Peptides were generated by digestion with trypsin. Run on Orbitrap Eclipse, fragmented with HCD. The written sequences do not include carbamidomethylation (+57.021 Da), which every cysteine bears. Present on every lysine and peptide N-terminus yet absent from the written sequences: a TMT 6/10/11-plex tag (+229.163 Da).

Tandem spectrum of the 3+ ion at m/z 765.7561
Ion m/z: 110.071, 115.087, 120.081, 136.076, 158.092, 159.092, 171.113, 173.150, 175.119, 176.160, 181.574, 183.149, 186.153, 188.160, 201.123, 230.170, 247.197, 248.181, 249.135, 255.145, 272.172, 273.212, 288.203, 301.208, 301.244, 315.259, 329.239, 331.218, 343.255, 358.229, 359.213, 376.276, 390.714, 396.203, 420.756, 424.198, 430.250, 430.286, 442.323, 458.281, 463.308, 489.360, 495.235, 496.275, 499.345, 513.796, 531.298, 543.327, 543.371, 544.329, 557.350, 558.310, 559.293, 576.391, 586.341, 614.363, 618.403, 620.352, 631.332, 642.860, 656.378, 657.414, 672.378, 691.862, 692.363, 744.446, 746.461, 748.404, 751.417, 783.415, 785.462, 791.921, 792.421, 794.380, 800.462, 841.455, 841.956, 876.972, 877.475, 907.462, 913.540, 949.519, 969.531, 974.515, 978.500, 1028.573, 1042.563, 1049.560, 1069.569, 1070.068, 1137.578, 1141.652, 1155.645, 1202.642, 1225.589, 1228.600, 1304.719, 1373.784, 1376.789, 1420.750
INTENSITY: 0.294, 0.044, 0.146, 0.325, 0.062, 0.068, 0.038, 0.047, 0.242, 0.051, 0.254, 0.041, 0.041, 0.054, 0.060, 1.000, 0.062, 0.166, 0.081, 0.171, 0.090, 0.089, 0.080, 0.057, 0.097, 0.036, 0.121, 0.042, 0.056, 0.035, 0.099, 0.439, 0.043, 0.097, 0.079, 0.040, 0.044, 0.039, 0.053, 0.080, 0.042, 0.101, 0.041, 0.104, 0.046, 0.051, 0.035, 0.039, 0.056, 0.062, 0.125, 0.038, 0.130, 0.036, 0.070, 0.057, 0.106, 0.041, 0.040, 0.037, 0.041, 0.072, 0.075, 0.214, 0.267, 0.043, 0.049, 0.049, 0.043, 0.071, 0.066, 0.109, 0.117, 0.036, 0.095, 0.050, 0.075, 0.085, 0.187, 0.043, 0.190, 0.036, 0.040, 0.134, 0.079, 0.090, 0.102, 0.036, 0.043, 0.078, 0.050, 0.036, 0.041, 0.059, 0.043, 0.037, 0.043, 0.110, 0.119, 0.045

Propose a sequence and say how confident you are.
EVVYRDYIDISVAVATPR (prob. 99%)

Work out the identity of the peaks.
immonium Y (136.076); y(1)-NH3+ (158.092); y(1)+ (175.119); whole tag (230.170); y(2)-NH3+ (255.145); y(2)+ (272.172); a(1)+ (331.218); b(1)+ (359.213); b(5)-NH3++ (430.250); a(2)+ (430.286); b(2)+ (458.281); b(6)++ (496.275); y(5)+ (543.327); b(3)+ (557.350); y(6)+ (614.363); b(9)++ (691.862); b(9)++ M+1 (692.363); b(10)++ (748.404); b(11)++ (791.921); b(11)++ M+1 (792.421); y(8)+ (800.462); b(12)++ (841.455); b(12)++ M+1 (841.956); b(13)++ (876.972); y(9)+ (913.540); b(6)-NH3+ (974.515); y(10)+ (1028.573); b(7)-NH3+ (1137.578); y(11)+ (1141.652); y(12)+ (1304.719)

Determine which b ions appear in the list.
b1, b2, b3, b6, b9, b10, b11, b12 and b13.